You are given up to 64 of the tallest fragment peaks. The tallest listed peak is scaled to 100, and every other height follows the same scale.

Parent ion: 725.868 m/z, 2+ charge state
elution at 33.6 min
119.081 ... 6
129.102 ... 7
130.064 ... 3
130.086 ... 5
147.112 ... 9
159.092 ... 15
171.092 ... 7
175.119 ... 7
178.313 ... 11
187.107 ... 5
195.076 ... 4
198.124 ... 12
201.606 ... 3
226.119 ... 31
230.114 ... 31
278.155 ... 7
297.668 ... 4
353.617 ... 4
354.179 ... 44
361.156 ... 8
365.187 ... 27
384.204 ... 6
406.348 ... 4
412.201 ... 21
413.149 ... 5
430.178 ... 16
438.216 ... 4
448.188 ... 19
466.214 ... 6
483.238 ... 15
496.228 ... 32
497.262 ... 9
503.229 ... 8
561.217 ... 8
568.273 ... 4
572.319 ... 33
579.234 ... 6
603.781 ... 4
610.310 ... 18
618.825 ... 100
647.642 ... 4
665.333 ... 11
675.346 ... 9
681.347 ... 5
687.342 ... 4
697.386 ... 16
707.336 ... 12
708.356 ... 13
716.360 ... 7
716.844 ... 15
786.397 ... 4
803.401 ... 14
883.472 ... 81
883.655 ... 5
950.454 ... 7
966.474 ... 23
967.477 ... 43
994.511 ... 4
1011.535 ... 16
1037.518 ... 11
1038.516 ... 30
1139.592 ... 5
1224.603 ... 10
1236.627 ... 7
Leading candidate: DVPQQPVDPTAQR
P(correct): 0.99
Competing matches: nothing close
Modifications: none
Calculated mass: 1449.7212 Da
Matched intensity: 38%
Bond coverage: 8 of 12
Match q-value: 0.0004
Precursor neutral mass: 1449.721 Da
Residues whose order the peaks leave open: D1-V2, P9-Q12
Assigned peaks: y11++ (618.83), y8 (883.47), internal PQQ (354.18), y5 (572.32), y11-NH3++ (610.31), y9 (1011.54), b6 (665.33), y9-H2O++ (497.26), y11 (1236.63), y1 (175.12), y10 (1139.59), a2 (187.11), y7 (786.40), y6 (687.34), y9-NH3 (994.51), b5 (568.27)

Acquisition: The study covers Yarrowia lipolytica and Rhodotorula toruloides. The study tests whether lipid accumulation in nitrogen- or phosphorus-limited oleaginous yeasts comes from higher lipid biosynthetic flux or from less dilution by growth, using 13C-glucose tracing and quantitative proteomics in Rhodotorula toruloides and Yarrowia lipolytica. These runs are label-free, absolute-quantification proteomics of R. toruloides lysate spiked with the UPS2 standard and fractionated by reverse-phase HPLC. Conditions of this sample: strain: IFO0880; material: cells; method: label-free data-dependent acquisition, Orbitrap Fusion Lumos. Digestion of the proteins employed trypsin. Peptides were fragmented with HCD.